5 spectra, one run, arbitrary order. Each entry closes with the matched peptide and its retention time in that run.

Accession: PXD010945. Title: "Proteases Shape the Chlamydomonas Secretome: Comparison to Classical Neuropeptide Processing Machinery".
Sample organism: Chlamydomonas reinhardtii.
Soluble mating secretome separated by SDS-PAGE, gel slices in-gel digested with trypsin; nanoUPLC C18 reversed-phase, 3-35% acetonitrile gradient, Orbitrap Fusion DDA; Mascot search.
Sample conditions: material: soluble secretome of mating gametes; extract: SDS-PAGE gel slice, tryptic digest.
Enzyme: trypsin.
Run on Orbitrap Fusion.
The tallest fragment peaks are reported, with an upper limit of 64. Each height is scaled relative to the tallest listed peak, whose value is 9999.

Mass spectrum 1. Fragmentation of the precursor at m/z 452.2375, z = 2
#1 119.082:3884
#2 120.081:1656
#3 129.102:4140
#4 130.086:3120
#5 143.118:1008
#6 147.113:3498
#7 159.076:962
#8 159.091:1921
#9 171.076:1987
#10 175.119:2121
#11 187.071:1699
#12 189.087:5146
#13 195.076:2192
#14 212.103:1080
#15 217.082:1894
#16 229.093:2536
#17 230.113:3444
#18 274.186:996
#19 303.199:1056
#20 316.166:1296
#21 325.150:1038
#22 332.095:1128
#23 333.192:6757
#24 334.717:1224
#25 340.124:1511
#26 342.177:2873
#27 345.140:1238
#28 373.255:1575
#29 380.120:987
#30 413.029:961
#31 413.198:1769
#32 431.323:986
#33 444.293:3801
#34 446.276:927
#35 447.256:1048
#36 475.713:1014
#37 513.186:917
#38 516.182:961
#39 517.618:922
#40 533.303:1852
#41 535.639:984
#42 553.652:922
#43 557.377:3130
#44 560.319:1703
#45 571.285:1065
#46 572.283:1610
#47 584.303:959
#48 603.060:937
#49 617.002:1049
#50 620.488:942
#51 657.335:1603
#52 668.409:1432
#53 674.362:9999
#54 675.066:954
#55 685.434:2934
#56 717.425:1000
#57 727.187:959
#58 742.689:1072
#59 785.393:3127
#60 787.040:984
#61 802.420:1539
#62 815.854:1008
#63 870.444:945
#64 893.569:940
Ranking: {"TQNNLWK": 0.99}
Ion assignments:
674.36 y5
333.19 y2
129.10 y1-H2O
147.11 y1
230.11 b2
785.39 y6-NH3
130.09 y1-NH3
342.18 int. NNL
159.09 immonium W
560.32 y4
657.34 y5-NH3
802.42 y6
212.10 b2-H2O
571.29 b5
446.28 y3
Elution time: 42.7 minutes

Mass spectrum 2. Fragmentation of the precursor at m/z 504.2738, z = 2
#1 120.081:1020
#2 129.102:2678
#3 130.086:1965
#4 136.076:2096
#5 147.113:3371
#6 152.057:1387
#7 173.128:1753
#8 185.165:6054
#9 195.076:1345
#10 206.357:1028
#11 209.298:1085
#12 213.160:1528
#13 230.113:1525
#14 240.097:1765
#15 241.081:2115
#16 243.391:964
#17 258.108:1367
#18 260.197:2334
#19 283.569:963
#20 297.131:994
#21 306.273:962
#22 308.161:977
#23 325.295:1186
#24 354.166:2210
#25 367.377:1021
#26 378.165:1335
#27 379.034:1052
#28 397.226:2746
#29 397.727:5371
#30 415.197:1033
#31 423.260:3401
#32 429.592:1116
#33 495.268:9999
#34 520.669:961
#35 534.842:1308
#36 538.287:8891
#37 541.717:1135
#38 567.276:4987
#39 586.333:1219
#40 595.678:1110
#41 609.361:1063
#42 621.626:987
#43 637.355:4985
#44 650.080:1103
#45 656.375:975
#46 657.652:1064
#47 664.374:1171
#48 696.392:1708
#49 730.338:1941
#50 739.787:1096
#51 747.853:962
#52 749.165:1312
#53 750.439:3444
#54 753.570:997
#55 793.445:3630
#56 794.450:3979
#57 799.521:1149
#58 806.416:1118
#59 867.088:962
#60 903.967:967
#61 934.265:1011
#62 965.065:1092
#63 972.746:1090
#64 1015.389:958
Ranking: {"QELVDYLK": 0.99}
Ion assignments:
495.27 parent-H2O^2
538.29 y4
185.17 int. LV-CO
567.28 b5-H2O
637.36 y5
750.44 y6
423.26 y3
147.11 y1
129.10 y1-H2O
260.20 y2
354.17 b3-NH3
241.08 b2-NH3
136.08 immonium Y
130.09 y1-NH3
730.34 b6-H2O
240.10 b2-H2O
213.16 int. LV
230.11 a2
258.11 b2
378.17 int. VDY
Elution time: 77.5 minutes

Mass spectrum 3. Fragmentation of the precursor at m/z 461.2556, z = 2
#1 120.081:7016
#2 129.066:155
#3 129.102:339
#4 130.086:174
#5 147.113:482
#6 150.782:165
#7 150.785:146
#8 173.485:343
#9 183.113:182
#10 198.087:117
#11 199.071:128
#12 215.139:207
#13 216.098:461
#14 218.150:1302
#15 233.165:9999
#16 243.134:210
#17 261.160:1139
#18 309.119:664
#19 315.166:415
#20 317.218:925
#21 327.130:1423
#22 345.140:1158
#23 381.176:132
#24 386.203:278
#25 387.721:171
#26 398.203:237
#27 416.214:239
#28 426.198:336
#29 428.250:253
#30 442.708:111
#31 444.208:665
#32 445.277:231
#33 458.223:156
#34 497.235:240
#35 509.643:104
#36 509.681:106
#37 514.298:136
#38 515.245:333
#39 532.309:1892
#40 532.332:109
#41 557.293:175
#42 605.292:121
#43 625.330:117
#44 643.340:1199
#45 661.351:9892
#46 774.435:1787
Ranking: {"FIESQVAK": 0.99}
Ion assignments:
233.17 a2
661.35 y6
120.08 immonium F
532.31 y5
774.44 y7
327.13 int. ESQ-H2O
218.15 y2
643.34 y6-H2O
345.14 int. ESQ
261.16 b2
317.22 y3
444.21 int. ESQV
147.11 y1
216.10 int. SQ
315.17 int. SQV
129.10 y1-H2O
386.20 int. SQVA
428.25 y4-NH3
445.28 y4
243.13 int. IE
215.14 int. IE-CO
130.09 y1-NH3
387.72 y7^2
458.22 int. IESQ
514.30 y5-H2O
605.29 b5
198.09 int. SQ-H2O
Elution time: 38.3 minutes

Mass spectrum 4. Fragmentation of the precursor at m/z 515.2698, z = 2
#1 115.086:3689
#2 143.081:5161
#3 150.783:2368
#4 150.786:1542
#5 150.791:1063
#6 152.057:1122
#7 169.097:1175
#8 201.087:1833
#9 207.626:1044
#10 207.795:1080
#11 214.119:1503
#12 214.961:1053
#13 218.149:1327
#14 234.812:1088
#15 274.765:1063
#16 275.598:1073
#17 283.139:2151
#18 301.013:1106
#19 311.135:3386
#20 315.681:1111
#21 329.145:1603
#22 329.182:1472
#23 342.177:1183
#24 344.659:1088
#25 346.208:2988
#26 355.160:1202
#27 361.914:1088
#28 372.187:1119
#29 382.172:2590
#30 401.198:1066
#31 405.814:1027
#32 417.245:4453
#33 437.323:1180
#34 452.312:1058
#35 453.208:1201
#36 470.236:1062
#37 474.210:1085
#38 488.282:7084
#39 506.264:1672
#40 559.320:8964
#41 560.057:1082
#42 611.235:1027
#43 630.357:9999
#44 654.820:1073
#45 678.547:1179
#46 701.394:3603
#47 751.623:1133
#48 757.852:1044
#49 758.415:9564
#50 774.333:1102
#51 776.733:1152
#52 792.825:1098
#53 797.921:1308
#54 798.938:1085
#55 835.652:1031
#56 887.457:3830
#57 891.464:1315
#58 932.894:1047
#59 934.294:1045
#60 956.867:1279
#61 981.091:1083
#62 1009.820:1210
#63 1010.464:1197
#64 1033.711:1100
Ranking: {"AAEGAAAAAQAK": 0.99}
Ion assignments:
630.36 y7
758.42 y9
559.32 y6
488.28 y5
143.08 b2
417.25 y4
887.46 y10
115.09 a2
701.39 y8
311.14 b4-H2O
346.21 y3
382.17 b5-H2O
201.09 int. AE
506.26 parent-H2O^2
329.15 b4
214.12 int. AAA
329.18 y3-NH3
218.15 y2
453.21 b6-H2O
342.18 int. AAAQ
315.68 y7^2
Elution time: 17.0 minutes

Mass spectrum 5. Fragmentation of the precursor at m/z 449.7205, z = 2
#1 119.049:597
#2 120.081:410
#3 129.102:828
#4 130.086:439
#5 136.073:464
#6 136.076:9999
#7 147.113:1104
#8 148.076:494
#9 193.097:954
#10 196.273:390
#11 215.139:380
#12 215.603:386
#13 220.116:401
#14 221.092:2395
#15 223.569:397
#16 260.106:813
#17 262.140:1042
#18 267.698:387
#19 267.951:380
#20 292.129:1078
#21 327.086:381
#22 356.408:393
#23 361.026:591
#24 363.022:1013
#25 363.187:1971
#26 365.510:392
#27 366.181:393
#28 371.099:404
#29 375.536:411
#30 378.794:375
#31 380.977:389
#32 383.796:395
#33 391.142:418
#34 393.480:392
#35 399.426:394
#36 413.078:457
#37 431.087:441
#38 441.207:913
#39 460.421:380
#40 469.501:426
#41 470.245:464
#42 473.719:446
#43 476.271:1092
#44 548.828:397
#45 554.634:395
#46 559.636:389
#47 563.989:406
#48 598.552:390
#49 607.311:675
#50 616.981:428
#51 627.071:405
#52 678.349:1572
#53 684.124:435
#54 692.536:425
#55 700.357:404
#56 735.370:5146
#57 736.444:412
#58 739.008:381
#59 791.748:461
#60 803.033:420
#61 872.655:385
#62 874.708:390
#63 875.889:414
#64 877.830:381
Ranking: {"YGAMLTDK": 0.99}
Ion assignments:
136.08 immonium Y
735.37 y7
221.09 b2
363.19 y3
678.35 y6
147.11 y1
476.27 y4
292.13 b3
262.14 y2
193.10 a2
441.21 parent-NH3^2
129.10 y1-H2O
260.11 int. GAM
607.31 y5
130.09 y1-NH3
215.14 int. LT
Elution time: 43.6 minutes